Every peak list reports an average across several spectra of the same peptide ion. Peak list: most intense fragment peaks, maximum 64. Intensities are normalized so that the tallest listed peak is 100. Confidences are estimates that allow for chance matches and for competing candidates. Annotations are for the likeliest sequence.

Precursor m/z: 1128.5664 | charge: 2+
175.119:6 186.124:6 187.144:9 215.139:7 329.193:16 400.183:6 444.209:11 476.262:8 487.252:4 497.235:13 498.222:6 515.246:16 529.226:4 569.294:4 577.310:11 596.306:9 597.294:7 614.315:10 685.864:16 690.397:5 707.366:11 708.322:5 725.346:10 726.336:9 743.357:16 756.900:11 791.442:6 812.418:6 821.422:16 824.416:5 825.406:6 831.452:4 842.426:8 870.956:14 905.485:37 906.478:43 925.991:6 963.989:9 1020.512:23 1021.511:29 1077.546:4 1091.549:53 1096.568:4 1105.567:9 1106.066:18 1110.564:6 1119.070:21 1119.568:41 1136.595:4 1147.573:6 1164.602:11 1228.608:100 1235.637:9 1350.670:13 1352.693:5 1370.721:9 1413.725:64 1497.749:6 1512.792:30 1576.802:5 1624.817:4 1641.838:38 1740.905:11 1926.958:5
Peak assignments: [(175.119, "y1"), (187.144, "a2"), (215.139, "b2"), (400.183, "int(NDAV)"), (444.209, "b4"), (476.262, "y4"), (487.252, "a5"), (497.235, "b5-18"), (498.222, "b5-17"), (515.246, "b5"), (577.310, "y5"), (596.306, "b6-18"), (597.294, "b6-17"), (614.315, "b6"), (690.397, "y6"), (725.346, "b7-18"), (726.336, "b7-17"), (743.357, "b7"), (791.442, "y7"), (824.416, "b8-18"), (825.406, "b8-17"), (842.426, "b8"), (905.485, "y8"), (1020.512, "y9"), (1021.511, "y18(2+)"), (1091.549, "y10"), (1119.568, "p-18(2+)"), (1147.573, "b10-18"), (1228.608, "y11"), (1624.817, "y14-18")]
Peptide: TLNDAVEVK[Carboxymethyl]HADNTLTFGPR (0.98)
Modifications: carboxymethylation on K9
Calculated mass: 2255.1182 Da
Matched intensity: 52%
Protein match: Large ribosomal subunit protein uL6 (rplF, P0AG55)
Position in protein: 36-55
Residues whose order the peaks leave open: T1-L2, N3-D4, F17-P19

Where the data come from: The sample was prepared from Escherichia coli. Fragmentation used: HCD.